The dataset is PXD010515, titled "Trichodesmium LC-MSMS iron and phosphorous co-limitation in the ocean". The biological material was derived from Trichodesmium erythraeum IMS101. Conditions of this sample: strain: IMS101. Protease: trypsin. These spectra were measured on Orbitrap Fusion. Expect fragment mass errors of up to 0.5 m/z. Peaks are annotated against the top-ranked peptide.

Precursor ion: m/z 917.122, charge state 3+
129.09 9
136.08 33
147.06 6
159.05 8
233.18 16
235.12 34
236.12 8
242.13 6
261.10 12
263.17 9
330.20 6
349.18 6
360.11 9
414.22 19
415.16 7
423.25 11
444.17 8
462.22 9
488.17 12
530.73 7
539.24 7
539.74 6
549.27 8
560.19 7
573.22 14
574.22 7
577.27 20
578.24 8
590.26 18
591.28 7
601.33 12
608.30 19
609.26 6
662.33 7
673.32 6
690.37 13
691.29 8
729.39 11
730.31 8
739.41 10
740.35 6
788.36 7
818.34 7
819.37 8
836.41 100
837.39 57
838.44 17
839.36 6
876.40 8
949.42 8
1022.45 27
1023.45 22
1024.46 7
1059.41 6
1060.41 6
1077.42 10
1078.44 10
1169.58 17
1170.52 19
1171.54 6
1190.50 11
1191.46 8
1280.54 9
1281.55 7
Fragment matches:
129.09	y1-H2O
136.08	immonium Y
147.06	y1
159.05	immonium W
235.12	a2
242.13	y2-H2O
263.17	b2
360.11	b3
423.25	y3
590.26	y5-H2O
608.30	y5
609.26	y5 isotope
739.41	y6
819.37	y7-NH3
836.41	y7
837.39	y7 isotope
1022.45	y8
1023.45	y8 isotope
1078.44	b9-H2O
1169.58	y9
1280.54	y10-NH3
1281.55	y10-NH3 isotope
Matches:
1. VYPYSNKPFDQIQFWPMGQYIK (99%)
Modifications: none